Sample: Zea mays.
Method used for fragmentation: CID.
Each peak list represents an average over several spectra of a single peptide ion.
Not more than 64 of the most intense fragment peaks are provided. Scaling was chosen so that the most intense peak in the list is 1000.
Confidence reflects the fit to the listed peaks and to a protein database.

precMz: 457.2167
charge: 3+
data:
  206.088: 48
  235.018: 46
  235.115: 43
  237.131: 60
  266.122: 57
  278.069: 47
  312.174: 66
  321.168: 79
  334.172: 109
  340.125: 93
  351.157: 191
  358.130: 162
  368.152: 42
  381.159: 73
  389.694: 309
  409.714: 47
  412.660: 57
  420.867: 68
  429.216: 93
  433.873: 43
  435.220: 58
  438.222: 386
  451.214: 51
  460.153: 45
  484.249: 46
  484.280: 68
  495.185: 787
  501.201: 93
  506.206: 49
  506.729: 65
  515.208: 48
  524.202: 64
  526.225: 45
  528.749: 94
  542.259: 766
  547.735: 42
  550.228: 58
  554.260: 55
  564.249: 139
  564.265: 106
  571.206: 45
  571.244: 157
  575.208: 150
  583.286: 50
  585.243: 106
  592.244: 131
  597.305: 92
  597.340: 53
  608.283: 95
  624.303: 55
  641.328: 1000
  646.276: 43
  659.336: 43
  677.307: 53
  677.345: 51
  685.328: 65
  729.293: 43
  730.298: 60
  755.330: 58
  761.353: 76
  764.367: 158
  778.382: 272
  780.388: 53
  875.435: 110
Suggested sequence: HQNDPHVTEHR 0.99
Modifications: none | Matched intensity: 64% | Backbone bonds with an ion: 6 of 10 | Order taken from the database: H1-Q2, N3-D4, T8-E9, H10-R11
What each peak is:
mz,ion
235.115,int. PH
237.131,int. HV
266.122,b2
312.174,y2
321.168,y5^2+
358.130,int. QND
368.152,int. TEH
389.694,y6^2+
429.216,y7-H2O^2+
438.222,y7^2+
451.214,precursor-H2O^3+
495.185,b4
542.259,y4
564.249,a5
564.265,int. PHVTE
575.208,b5-NH3
592.244,b5
624.303,y5-NH3
641.328,y5
729.293,b6
761.353,y6-NH3
778.382,y6
875.435,y7